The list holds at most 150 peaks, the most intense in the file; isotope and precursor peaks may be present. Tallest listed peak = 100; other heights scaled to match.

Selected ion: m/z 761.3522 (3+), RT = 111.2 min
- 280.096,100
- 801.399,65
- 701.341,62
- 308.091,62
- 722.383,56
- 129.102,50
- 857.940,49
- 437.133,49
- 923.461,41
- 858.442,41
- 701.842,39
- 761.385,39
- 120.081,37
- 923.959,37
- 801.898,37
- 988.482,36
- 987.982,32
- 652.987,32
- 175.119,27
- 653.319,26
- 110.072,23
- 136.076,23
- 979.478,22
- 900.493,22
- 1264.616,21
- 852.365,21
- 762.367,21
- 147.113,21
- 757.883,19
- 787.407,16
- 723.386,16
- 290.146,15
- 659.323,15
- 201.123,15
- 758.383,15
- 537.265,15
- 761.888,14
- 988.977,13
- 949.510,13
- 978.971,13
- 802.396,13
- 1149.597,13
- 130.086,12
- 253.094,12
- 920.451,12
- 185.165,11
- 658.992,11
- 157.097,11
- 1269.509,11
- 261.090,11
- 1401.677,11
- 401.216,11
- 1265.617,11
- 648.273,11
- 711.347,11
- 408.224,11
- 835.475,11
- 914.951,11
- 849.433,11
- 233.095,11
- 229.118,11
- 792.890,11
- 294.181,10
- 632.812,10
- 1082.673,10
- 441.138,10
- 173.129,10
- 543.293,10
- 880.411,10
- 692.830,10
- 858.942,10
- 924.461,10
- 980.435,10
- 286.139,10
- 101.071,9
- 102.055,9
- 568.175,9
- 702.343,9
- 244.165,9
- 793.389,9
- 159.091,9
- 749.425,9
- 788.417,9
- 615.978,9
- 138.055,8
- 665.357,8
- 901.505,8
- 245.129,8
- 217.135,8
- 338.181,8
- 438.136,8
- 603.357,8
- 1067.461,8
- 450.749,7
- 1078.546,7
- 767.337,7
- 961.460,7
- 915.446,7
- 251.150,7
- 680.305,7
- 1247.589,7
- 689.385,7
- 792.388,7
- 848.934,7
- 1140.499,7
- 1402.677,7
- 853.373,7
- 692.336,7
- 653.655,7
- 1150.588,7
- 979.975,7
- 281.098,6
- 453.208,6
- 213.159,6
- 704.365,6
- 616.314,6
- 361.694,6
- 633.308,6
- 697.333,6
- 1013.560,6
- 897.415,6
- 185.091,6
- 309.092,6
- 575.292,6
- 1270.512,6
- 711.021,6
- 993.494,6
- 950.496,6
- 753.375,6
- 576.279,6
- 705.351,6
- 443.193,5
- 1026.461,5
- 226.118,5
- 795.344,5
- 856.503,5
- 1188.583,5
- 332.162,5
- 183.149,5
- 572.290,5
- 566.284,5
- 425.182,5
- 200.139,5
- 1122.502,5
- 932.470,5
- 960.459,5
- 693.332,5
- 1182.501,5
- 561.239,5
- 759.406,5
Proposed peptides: {"C[+47.9847]GVEMLSLHDAENIGKENFK": "very likely"}
Elemental formula: C95H152N26O35S2; Monoisotopic mass: 2281.0355 Da; Mass error: -0.3 ppm; Protein match: Long-chain-fatty-acid--CoA ligase 5 (Acsl5, Q8JZR0); Location: 226-245; Precursor neutral mass: 2281.035 Da
Peak assignments:
m/z 102.055: imm E
m/z 110.072: imm H
m/z 120.081: imm F
m/z 129.102: y1-H2O
m/z 130.086: y1-NH3
m/z 147.113: y1
m/z 157.097: internal GV
m/z 173.129: internal LS-CO
m/z 201.123: internal LS
m/z 217.135: internal ML-CO
m/z 229.118: internal VE
m/z 233.095: internal EM-CO
m/z 245.129: internal ML
m/z 251.150: internal LH
m/z 253.094: internal HD
m/z 261.090: internal EM
m/z 280.096: a3
m/z 281.098: a3 13C
m/z 286.139: internal GVE
m/z 294.181: y2
m/z 308.091: b3
m/z 309.092: b3 13C
m/z 332.162: internal MLS
m/z 338.181: internal SLH
m/z 361.694: y6(2+)
m/z 408.224: y3
m/z 437.133: b4
m/z 438.136: b4 13C
m/z 453.208: internal SLHD
m/z 537.265: y4
m/z 568.175: b5
m/z 632.812: y11(2+)
m/z 633.308: y11(2+) 13C
m/z 658.992: y17(3+)
m/z 659.323: y17(3+) 13C
m/z 665.357: y5
m/z 692.336: y12-H2O(2+)
m/z 692.830: y12-NH3(2+)
m/z 693.332: y12-NH3(2+) 13C
m/z 701.341: y12(2+)
m/z 701.842: y12(2+) 13C
m/z 702.343: y12(2+) 13C2
m/z 704.365: y6-H2O
m/z 705.351: y6-NH3
m/z 711.021: y19(3+)
m/z 722.383: y6
m/z 723.386: y6 13C
m/z 757.883: y13(2+)
m/z 758.383: y13(2+) 13C
m/z 792.388: y14-H2O(2+)
m/z 792.890: y14-NH3(2+)
m/z 793.389: y14-NH3(2+) 13C
m/z 801.399: y14(2+)
m/z 801.898: y14(2+) 13C
m/z 802.396: y14(2+) 13C2
m/z 848.934: y15-H2O(2+)
m/z 849.433: y15-NH3(2+)
m/z 857.940: y15(2+)
m/z 858.442: y15(2+) 13C
m/z 858.942: y15(2+) 13C2
m/z 914.951: y16-NH3(2+)
m/z 915.446: y16-NH3(2+) 13C
m/z 923.461: y16(2+)
m/z 923.959: y16(2+) 13C
m/z 924.461: y16(2+) 13C2
m/z 949.510: y8
m/z 978.971: y17-H2O(2+)
m/z 979.478: y17-NH3(2+)
m/z 979.975: y17-NH3(2+) 13C
m/z 987.982: y17(2+)
m/z 988.482: y17(2+) 13C
m/z 988.977: y17(2+) 13C2
m/z 1078.546: y9
m/z 1149.597: y10
m/z 1247.589: y11-NH3
m/z 1264.616: y11
m/z 1265.617: y11 13C
m/z 1401.677: y12
m/z 1402.677: y12 13C

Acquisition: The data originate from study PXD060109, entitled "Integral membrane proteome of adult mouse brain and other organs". Origin (species): Mus musculus. Proteolysis: trypsin.